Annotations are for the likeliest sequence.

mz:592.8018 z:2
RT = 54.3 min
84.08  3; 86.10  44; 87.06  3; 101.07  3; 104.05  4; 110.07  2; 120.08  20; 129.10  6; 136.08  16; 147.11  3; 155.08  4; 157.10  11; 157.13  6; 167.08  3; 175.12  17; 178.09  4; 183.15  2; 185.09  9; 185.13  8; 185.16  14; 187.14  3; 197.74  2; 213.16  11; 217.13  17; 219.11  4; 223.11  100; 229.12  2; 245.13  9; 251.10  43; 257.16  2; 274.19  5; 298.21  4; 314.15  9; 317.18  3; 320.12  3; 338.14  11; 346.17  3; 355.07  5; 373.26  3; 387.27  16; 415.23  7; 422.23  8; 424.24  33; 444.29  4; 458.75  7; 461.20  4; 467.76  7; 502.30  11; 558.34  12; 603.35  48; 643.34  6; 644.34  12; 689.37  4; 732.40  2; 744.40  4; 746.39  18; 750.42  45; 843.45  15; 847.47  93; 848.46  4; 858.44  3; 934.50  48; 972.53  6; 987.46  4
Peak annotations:
  175.12 y1
  274.19 y2
  387.27 y3
  502.30 y4
  603.35 y5
  750.42 y6
  847.47 y7
  424.24 y7^2
  934.50 y8
  467.76 y8^2
  251.10 b2
  338.14 b3
  257.16 y2-NH3
  732.40 y6-H2O
  415.23 y7-H2O^2
  458.75 y8-H2O^2
  320.12 b3-H2O
  223.11 a2
  157.10 internal-SP-CO
  167.08 internal-SP-H2O
  185.09 internal-SP
  185.16 internal-IV-CO
  213.16 internal-IV
  217.13 internal-PF-CO
  229.12 internal-DI
  245.13 internal-PF
  346.17 internal-PFT
  461.20 internal-PFTD
  86.10 L/I immonium
  120.08 F immonium
  136.08 Y immonium
Top candidate: SYSPFTDIVR, probability 0.99
Formula: C54H81N13O17
Error: +1.4 ppm
Intensity explained: 79%
Backbone bonds with an ion: 8 of 9
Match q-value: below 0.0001
Taxon: Sordaria macrospora
Neutral mass: 1183.589 Da
Order taken from the database: S1-Y2
Further peaks fit a co-eluting peptide: IAIMTSGGDSPGMNAVVR (3+), giving b2 185.13, b3 298.21, y3 373.26, y4 444.29, y5 558.34, y6 689.37, y7 746.39, y8 843.45

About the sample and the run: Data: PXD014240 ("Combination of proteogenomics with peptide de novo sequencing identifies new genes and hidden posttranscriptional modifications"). The material is from Sordaria macrospora. The sample was digested using trypsin.